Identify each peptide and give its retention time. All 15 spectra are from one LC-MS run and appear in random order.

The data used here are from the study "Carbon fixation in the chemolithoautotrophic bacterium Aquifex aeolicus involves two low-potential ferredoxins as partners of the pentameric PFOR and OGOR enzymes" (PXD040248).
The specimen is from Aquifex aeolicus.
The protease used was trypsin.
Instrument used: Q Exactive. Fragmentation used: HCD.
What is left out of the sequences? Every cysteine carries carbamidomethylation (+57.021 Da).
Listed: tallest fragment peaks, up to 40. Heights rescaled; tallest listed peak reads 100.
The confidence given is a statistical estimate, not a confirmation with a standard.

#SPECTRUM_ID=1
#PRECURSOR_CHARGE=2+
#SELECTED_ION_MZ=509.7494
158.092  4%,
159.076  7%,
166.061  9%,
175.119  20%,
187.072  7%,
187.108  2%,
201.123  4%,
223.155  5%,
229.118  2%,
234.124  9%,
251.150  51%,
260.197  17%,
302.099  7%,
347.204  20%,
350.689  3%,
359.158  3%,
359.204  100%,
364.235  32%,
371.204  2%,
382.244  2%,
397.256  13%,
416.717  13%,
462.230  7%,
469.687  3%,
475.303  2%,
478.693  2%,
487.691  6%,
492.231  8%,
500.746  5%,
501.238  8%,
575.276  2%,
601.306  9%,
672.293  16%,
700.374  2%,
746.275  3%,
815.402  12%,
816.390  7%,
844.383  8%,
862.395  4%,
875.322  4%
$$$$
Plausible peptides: {"GEDVRDTAR": "99%"}
Fragment ions: [(158.092, "y1-NH3"), (159.076, "a2"), (175.119, "y1"), (187.072, "b2"), (302.099, "b3"), (347.204, "y3"), (350.689, "y6-NH3^2"), (359.204, "y6^2"), (371.204, "int(DVR)"), (416.717, "y7^2"), (462.230, "y4"), (500.746, "parent-H2O^2"), (501.238, "parent-NH3^2"), (601.306, "y5-NH3"), (672.293, "b6"), (700.374, "y6-NH3"), (815.402, "y7-NH3"), (816.390, "a8"), (844.383, "b8")]
Retention time: 10.9 min

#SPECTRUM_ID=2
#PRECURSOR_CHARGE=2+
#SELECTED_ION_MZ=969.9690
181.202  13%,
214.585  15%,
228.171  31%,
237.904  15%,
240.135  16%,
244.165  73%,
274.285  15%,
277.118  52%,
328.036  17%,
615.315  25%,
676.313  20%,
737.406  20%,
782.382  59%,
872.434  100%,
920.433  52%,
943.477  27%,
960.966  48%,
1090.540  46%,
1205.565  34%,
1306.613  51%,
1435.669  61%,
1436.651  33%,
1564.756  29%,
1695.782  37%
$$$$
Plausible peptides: {"EFVKETDFAPVSESEPK": "99%"}
Fragment ions: [(228.171, "int(VK)"), (244.165, "y2"), (277.118, "b2"), (615.315, "b5-H2O"), (676.313, "y6"), (782.382, "y14^2"), (872.434, "y8"), (943.477, "y9"), (960.966, "parent-H2O^2"), (1090.540, "y10"), (1205.565, "y11"), (1306.613, "y12"), (1435.669, "y13"), (1695.782, "b15")]
Retention time: 88.3 min

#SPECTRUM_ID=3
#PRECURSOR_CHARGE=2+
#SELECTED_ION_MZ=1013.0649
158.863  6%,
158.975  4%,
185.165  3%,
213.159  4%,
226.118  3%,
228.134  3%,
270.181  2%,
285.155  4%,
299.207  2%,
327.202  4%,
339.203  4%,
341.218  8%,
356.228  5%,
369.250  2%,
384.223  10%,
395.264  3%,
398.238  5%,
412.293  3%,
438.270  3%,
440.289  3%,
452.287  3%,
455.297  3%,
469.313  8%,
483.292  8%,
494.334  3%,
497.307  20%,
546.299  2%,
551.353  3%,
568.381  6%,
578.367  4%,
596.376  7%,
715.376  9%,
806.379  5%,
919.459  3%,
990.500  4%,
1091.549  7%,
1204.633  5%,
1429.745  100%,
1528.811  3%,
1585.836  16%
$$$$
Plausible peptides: {"IVAGVGVPQLTAIMEAASAAR": "98%"}
Fragment ions: [(185.165, "a2"), (213.159, "b2"), (226.118, "int(PQ)"), (228.134, "int(VAG)"), (285.155, "int(AGVG)"), (327.202, "int(VAGV)"), (339.203, "int(PQL)"), (341.218, "b4"), (412.293, "a5"), (438.270, "int(VPQL)"), (440.289, "b5"), (469.313, "a6"), (497.307, "b6"), (546.299, "y6"), (568.381, "a7"), (578.367, "b7-H2O"), (596.376, "b7"), (715.376, "y14^2"), (806.379, "y8"), (919.459, "y9"), (990.500, "y10"), (1091.549, "y11"), (1204.633, "y12"), (1429.745, "y14"), (1528.811, "y15"), (1585.836, "y16")]
Retention time: 140.7 min

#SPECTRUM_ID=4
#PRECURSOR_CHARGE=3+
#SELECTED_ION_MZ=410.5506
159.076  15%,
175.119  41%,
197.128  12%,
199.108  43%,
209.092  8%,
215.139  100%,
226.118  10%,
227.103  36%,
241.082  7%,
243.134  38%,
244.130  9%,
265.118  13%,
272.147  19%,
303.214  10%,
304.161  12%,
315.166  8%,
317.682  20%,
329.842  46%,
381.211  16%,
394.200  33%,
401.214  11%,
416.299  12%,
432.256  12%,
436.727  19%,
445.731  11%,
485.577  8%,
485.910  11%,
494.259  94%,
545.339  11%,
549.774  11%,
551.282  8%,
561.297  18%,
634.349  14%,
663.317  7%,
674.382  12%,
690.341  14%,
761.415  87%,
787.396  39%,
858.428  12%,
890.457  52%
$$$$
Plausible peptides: {"LEPESEELKR": "99%"}
Fragment ions: [(175.119, "y1"), (199.108, "int(EP-CO)"), (209.092, "int(EP-H2O)"), (215.139, "a2"), (227.103, "int(EP)"), (243.134, "b2"), (303.214, "y2"), (329.842, "y8^3"), (381.211, "y6^2"), (416.299, "y3"), (436.727, "y7-H2O^2"), (445.731, "y7^2"), (494.259, "y8^2"), (545.339, "y4"), (549.774, "y9-H2O^2"), (674.382, "y5"), (761.415, "y6"), (890.457, "y7")]
Another precursor seems to contribute: YEEIDKAPEEKER, 4+, precursor 409.70. Ions: y2 304.161, y3 432.256, y4 561.297, y5 690.341, y6 787.396, y7 858.428
Retention time: 35.5 min

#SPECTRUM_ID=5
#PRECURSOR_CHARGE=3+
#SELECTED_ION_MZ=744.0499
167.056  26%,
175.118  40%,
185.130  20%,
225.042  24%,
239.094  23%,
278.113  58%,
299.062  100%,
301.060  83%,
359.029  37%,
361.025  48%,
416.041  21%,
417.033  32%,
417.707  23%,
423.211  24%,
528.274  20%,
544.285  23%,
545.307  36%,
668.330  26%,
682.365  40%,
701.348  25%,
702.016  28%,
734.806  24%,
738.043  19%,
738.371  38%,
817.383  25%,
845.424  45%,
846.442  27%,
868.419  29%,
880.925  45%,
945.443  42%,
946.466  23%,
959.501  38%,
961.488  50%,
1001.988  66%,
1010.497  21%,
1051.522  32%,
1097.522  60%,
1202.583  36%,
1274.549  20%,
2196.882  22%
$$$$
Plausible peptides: {"KVIEKDDTVDELYHQLER": "99%"}
Fragment ions: [(175.118, "y1"), (423.211, "y6^2"), (528.274, "y4-NH3"), (544.285, "y8^2"), (545.307, "y4"), (668.330, "y16^3"), (682.365, "y5"), (701.348, "y17^3"), (738.043, "parent-H2O^3"), (738.371, "parent-NH3^3"), (845.424, "y6"), (880.925, "y14^2"), (945.443, "y15^2"), (1001.988, "y16^2"), (1051.522, "y17^2"), (1202.583, "y9")]
Retention time: 96.5 min

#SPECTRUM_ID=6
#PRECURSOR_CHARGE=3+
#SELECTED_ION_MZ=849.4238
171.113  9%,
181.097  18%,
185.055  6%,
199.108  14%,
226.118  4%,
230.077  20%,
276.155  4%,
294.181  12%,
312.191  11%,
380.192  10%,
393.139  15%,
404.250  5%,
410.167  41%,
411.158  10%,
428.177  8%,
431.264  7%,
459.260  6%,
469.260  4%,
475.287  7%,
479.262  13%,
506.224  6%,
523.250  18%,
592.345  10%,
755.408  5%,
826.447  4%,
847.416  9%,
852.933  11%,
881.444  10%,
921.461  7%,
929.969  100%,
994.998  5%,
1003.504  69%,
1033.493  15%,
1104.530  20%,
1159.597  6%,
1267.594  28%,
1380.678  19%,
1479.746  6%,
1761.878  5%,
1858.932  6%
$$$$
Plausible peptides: {"DNPTIFPGPQVLYAWNEEAKEK": "99%"}
Fragment ions: [(171.113, "int(PT-CO)"), (181.097, "int(PT-H2O)"), (199.108, "int(PT)"), (226.118, "int(PQ)"), (230.077, "b2"), (276.155, "y2"), (294.181, "int(PTI-H2O)"), (312.191, "int(PTI)"), (380.192, "int(PGPQ)"), (404.250, "y3"), (410.167, "b4-H2O"), (428.177, "b4"), (459.260, "int(PTIF)"), (475.287, "y4"), (479.262, "int(PGPQV)"), (523.250, "b5-H2O"), (592.345, "int(PGPQVL)"), (847.416, "y7"), (852.933, "y14^2"), (881.444, "y15^2"), (929.969, "y16^2"), (994.998, "y17-NH3^2"), (1003.504, "y17^2"), (1033.493, "y8"), (1104.530, "y9"), (1267.594, "y10"), (1380.678, "y11"), (1479.746, "y12"), (1761.878, "y15"), (1858.932, "y16")]
Retention time: 135.0 min

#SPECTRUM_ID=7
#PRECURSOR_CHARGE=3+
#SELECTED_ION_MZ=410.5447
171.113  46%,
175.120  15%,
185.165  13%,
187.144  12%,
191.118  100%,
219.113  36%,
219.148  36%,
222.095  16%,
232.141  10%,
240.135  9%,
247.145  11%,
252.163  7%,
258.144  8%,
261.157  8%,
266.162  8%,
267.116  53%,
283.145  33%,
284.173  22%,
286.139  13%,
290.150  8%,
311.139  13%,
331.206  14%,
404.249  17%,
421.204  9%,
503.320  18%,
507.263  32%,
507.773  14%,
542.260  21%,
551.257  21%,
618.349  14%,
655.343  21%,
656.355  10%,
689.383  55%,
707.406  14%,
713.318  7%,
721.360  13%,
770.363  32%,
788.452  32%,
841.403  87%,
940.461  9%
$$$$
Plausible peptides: {"AFAVADIEEHK": "99%"}
Fragment ions: [(191.118, "a2"), (219.113, "b2"), (266.162, "y2-H2O"), (284.173, "y2"), (286.139, "int(VAD)"), (290.150, "b3"), (421.204, "y7^2"), (542.260, "y4"), (655.343, "y5"), (770.363, "y6"), (841.403, "y7"), (940.461, "y8")]
Retention time: 66.5 min

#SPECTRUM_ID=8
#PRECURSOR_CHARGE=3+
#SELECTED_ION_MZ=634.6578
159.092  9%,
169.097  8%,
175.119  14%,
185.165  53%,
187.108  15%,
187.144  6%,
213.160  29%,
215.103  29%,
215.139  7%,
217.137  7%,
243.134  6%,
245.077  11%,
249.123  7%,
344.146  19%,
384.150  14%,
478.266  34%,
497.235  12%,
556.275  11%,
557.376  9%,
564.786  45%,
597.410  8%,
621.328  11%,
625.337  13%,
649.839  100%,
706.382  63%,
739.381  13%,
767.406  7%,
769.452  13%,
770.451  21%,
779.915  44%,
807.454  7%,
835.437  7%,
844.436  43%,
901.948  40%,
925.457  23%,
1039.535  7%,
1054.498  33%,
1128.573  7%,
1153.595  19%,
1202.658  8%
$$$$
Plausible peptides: {"VDEFLGLPLEEAERER": "99%"}
Fragment ions: [(175.119, "y1"), (187.108, "a2"), (215.103, "b2"), (215.139, "int(LE-CO)"), (243.134, "int(LE)"), (245.077, "int(DE)"), (344.146, "b3"), (556.275, "y9-NH3^2"), (564.786, "y9^2"), (621.328, "y10^2"), (649.839, "y11^2"), (706.382, "y12^2"), (779.915, "y13^2"), (835.437, "y14-H2O^2"), (844.436, "y14^2"), (901.948, "y15^2"), (1128.573, "y9")]
Another precursor seems to contribute: VLEWNFPYAK, 2+, precursor 633.83. Ions: b2 213.160, y4 478.266, y5 625.337, y6 739.381, y7 925.457, y8 1054.498
Retention time: 126.2 min

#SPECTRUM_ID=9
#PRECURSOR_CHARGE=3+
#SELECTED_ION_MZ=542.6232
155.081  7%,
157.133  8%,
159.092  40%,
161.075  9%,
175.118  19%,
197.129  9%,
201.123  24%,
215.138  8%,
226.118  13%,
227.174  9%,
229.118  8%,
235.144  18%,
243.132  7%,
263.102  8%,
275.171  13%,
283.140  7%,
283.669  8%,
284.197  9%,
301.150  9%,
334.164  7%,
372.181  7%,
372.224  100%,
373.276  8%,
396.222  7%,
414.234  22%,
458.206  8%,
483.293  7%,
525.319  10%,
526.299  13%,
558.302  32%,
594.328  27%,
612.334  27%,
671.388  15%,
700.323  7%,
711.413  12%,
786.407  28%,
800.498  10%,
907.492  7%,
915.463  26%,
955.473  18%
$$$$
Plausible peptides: {"DGKLPTVEDLWPGAK": "99%"}
Fragment ions: [(155.081, "int(PG)"), (159.092, "imm(W)"), (201.123, "y2-NH3"), (226.118, "int(PGA)"), (229.118, "int(VE)"), (275.171, "y3"), (283.140, "b3-H2O"), (301.150, "b3"), (372.224, "y4"), (396.222, "b4-H2O"), (414.234, "b4"), (558.302, "y5"), (594.328, "b6-H2O"), (612.334, "b6"), (671.388, "y6"), (786.407, "y7"), (915.463, "y8"), (955.473, "b9")]
Retention time: 126.4 min

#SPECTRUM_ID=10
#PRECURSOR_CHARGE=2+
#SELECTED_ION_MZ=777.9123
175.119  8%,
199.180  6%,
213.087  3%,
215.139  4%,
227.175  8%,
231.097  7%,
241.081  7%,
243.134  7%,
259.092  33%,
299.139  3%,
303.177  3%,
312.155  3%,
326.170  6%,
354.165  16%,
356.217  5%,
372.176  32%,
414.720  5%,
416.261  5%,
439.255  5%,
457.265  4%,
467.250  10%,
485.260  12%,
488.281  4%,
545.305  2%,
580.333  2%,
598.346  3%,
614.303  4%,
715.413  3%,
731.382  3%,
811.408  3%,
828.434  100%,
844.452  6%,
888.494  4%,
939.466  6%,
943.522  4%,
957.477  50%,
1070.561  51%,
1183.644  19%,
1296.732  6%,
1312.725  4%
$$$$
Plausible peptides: {"EELLLEPWELQR": "99%"}
Fragment ions: [(175.119, "y1"), (199.180, "int(LL-CO)"), (215.139, "int(EL-CO)"), (227.175, "int(LL)"), (231.097, "a2"), (241.081, "b2-H2O"), (243.134, "int(EL)"), (259.092, "b2"), (303.177, "y2"), (354.165, "b3-H2O"), (356.217, "int(ELL)"), (372.176, "b3"), (414.720, "y6^2"), (416.261, "y3"), (457.265, "a4"), (467.250, "b4-H2O"), (485.260, "b4"), (545.305, "y4"), (580.333, "b5-H2O"), (598.346, "b5"), (731.382, "y5"), (811.408, "y6-NH3"), (828.434, "y6"), (939.466, "y7-H2O"), (957.477, "y7"), (1070.561, "y8"), (1183.644, "y9"), (1296.732, "y10")]
Retention time: 132.8 min

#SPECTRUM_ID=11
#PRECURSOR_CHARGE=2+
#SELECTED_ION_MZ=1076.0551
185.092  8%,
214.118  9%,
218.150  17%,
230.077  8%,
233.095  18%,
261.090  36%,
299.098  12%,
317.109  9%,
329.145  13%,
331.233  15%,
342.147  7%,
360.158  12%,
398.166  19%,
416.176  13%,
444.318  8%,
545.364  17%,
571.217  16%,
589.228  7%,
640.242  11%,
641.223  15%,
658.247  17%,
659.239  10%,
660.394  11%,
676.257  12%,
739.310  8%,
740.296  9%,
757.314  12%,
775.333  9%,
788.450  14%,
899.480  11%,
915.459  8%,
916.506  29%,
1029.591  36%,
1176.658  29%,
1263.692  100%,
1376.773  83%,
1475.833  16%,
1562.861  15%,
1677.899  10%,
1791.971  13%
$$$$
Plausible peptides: {"EMVNDSVISFIQQDTLLAK": "99%"}
Fragment ions: [(214.118, "int(VN)"), (218.150, "y2"), (230.077, "int(ND)"), (233.095, "a2"), (261.090, "b2"), (299.098, "int(NDS-H2O)"), (317.109, "int(NDS)"), (329.145, "int(VND)"), (331.233, "y3"), (342.147, "b3-H2O"), (360.158, "b3"), (416.176, "int(VNDS)"), (444.318, "y4"), (545.364, "y5"), (571.217, "b5-H2O"), (589.228, "b5"), (658.247, "b6-H2O"), (659.239, "b6-NH3"), (660.394, "y6"), (676.257, "b6"), (757.314, "b7-H2O"), (775.333, "b7"), (788.450, "y7"), (899.480, "y8-NH3"), (916.506, "y8"), (1029.591, "y9"), (1176.658, "y10"), (1263.692, "y11"), (1376.773, "y12"), (1475.833, "y13"), (1562.861, "y14"), (1677.899, "y15")]
Retention time: 140.5 min

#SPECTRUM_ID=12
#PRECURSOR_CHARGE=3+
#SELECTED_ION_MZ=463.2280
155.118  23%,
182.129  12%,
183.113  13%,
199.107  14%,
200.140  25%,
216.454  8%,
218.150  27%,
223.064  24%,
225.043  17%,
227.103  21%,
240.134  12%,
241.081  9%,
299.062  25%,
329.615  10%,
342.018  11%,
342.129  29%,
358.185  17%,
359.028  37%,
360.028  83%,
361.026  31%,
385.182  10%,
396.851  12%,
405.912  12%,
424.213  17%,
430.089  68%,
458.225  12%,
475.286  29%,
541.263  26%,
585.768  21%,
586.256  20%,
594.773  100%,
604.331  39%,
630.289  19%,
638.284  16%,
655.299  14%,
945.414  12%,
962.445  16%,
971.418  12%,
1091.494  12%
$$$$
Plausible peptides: {"KAPEDNEEEKAK": "99%"}
Fragment ions: [(182.129, "b2-H2O"), (183.113, "b2-NH3"), (199.107, "int(PE-CO)"), (200.140, "b2"), (218.150, "y2"), (227.103, "int(PE)"), (342.129, "int(PED)"), (358.185, "y6-H2O^2"), (396.851, "y10^3"), (424.213, "y7^2"), (458.225, "int(EEKA)"), (475.286, "y4"), (541.263, "b5"), (585.768, "b10^2"), (586.256, "y10-NH3^2"), (594.773, "y10^2"), (604.331, "y5"), (630.289, "y11^2"), (638.284, "b6-NH3"), (655.299, "b6"), (945.414, "y8-NH3"), (962.445, "y8"), (1091.494, "y9")]
Retention time: 9.2 min

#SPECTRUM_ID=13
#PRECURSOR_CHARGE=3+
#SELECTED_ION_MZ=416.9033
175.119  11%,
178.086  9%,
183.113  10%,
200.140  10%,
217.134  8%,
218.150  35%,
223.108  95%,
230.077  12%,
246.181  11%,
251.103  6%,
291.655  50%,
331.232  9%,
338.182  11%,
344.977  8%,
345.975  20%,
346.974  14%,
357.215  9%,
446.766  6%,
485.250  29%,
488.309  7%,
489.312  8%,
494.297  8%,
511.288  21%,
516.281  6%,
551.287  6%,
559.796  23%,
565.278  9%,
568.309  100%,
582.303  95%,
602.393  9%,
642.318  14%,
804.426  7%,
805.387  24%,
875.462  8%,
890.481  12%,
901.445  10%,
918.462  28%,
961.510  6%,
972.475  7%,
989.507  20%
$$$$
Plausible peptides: {"LNERLEYLAK": "99%"}
Fragment ions: [(200.140, "a2"), (218.150, "y2"), (331.232, "y3"), (446.766, "y7^2"), (494.297, "y4"), (511.288, "y8^2"), (516.281, "b8^2"), (559.796, "y9-NH3^2"), (568.309, "y9^2"), (901.445, "b7-NH3"), (918.462, "b7")]
Retention time: 62.1 min

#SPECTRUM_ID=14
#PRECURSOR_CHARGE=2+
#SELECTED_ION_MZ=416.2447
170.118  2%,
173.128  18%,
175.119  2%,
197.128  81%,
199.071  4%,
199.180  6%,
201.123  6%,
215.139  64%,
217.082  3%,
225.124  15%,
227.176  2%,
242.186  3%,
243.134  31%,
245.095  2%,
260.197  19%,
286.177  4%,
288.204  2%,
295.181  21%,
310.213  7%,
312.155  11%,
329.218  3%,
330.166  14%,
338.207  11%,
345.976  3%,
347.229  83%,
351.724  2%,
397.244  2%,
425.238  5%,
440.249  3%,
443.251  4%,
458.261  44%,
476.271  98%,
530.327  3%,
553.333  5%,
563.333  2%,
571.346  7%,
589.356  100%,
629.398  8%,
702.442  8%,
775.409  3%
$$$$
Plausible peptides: {"ELLESLK": "98%"}
Fragment ions: [(173.128, "int(SL-CO)"), (199.071, "int(ES-H2O)"), (199.180, "int(LL-CO)"), (201.123, "int(SL)"), (215.139, "a2"), (217.082, "int(ES)"), (225.124, "b2-H2O"), (227.176, "int(LL)"), (242.186, "y2-H2O"), (243.134, "b2"), (260.197, "y2"), (286.177, "y5-H2O^2"), (295.181, "y5^2"), (312.155, "int(LES-H2O)"), (329.218, "y3-H2O"), (330.166, "int(LES)"), (338.207, "b3-H2O"), (347.229, "y3"), (351.724, "y6^2"), (443.251, "int(LLES)"), (458.261, "y4-H2O"), (476.271, "y4"), (571.346, "y5-H2O"), (589.356, "y5"), (702.442, "y6")]
Retention time: 67.8 min

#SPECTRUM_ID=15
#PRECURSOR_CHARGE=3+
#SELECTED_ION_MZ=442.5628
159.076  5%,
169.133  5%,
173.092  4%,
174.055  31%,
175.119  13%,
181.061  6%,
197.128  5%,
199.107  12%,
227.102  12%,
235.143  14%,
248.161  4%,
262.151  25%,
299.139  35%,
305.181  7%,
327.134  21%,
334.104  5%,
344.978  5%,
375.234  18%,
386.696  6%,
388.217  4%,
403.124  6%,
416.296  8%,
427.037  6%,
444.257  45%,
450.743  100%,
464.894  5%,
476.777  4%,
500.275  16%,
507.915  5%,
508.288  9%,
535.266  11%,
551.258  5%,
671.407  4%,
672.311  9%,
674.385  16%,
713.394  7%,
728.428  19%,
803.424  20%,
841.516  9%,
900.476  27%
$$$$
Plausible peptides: {"YYVPEEELRK": "99%"}
Fragment ions: [(169.133, "int(VP-CO)"), (197.128, "int(VP)"), (199.107, "int(PE-CO)"), (227.102, "int(PE)"), (299.139, "a2"), (327.134, "b2"), (416.296, "y3"), (450.743, "y7^2"), (500.275, "y8^2"), (674.385, "y5"), (803.424, "y6"), (900.476, "y7")]
Retention time: 61.9 min